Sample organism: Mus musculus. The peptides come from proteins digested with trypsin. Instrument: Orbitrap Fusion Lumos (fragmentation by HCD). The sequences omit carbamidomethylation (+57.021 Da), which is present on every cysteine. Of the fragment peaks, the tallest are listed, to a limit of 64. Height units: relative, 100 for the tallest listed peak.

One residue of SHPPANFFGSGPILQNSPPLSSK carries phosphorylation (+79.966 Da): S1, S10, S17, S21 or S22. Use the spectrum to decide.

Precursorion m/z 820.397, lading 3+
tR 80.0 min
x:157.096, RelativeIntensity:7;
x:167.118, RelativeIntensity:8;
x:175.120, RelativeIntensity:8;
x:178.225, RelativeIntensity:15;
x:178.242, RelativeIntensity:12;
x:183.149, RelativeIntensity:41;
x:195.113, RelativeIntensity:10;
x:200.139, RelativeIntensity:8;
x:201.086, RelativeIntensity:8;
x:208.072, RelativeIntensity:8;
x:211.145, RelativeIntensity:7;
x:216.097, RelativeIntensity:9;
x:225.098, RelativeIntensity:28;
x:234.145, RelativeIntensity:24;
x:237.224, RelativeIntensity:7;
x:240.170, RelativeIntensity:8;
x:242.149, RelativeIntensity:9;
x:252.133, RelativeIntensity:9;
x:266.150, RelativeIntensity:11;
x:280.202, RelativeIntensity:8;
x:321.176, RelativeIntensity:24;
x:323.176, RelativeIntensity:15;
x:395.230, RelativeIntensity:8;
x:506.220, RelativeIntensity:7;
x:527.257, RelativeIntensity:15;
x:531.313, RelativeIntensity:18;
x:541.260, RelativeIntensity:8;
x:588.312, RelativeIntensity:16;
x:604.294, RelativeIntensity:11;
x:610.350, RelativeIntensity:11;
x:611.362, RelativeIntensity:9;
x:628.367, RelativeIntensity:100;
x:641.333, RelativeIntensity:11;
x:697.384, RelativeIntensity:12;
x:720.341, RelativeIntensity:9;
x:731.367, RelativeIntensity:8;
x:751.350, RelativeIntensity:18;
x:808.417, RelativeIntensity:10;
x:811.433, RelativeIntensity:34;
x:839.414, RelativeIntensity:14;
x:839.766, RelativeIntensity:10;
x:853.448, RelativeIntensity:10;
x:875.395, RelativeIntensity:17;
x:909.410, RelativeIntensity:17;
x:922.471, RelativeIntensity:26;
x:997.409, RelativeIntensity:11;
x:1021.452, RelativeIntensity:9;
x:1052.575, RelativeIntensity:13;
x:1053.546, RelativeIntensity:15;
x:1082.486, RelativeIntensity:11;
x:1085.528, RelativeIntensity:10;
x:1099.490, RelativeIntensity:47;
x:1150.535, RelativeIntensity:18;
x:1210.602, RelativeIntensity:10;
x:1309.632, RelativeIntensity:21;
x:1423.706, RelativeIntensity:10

y3 at 321.176, y5 at 531.313 and y6 at 628.367 will fit S17 but will not fit S21. On the basis of y2 at 234.145, y3 at 321.176 and y6 at 628.367, the site that fits is S17, not S22. Placement on S17 fits b11 at 1099.490, y10 at 1150.535 and b13 at 1309.632; placement on S10 does not. It is on S17, making the peptide SHPPANFFGSGPILQNS(+79.97)PPLSSK.

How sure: secure
Peak labels: 628.367 -> y6 | 1099.490 -> b11 | 183.149 -> internal-PI-CO | 811.433 -> y8-H3PO4 | 225.098 -> b2 | 321.176 -> y3 | 234.145 -> y2 | 1309.632 -> b13 | 751.350 -> b7 | 1150.535 -> y10 | 531.313 -> y5 | 909.410 -> y8 | 527.257 -> internal-PPANF | 1052.575 -> y10-H3PO4 | 697.384 -> y7-H3PO4 | 610.350 -> y6-H2O | 266.150 -> internal-PPA | 195.113 -> internal-PP | 242.149 -> internal-LQ | 395.230 -> internal-PPLS | 167.118 -> internal-PP-CO | 211.145 -> internal-PI